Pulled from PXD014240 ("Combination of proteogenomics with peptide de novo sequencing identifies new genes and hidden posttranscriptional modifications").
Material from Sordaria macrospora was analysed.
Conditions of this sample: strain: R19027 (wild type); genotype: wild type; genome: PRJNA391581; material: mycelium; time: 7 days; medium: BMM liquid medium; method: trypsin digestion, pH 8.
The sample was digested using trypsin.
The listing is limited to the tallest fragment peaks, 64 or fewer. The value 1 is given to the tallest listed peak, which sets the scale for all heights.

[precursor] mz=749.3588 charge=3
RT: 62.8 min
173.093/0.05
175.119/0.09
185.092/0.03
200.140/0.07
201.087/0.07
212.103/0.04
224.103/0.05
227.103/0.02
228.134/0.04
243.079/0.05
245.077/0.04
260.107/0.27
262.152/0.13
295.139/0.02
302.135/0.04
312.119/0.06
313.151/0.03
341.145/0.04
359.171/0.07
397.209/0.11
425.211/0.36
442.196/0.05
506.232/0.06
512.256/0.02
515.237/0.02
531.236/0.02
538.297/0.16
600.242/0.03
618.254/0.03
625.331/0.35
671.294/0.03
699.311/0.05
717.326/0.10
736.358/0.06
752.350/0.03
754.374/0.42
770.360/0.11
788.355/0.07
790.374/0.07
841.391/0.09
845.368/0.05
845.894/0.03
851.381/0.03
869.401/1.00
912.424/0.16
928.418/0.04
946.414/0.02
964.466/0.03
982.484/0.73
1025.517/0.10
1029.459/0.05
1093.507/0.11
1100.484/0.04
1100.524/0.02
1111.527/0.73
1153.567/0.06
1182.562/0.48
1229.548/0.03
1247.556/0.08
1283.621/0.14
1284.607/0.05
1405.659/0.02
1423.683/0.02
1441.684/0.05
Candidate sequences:
1. (-17.03)-QEALLEPEAEQIAANGSHEAR - 99%
Calculated mass: 2245.0611 Da | Precursor mass error: -2.9 ppm | Backbone bonds with an ion: 12 of 20 | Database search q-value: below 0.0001 | Source protein: Phenylalanine--tRNA ligase alpha subunit (SMACR_09396, A0A8S8ZH54) | Organism: Sordaria macrospora | Order not shown by the fragments: Q1-A3, P7-A9, N15-S17, H18-A20
Peak annotations:
y1 175.119
b3 312.119
a4 397.209
b4 425.211
y4 512.256
b5 538.297
y7-H2O 752.350
y7 770.360
y15 2+ 790.374
y8 841.391
y16-H2O 2+ 845.894
y9 912.424
b9 964.466
y10 1025.517
b10 1093.507
y11 1153.567
b13 1405.659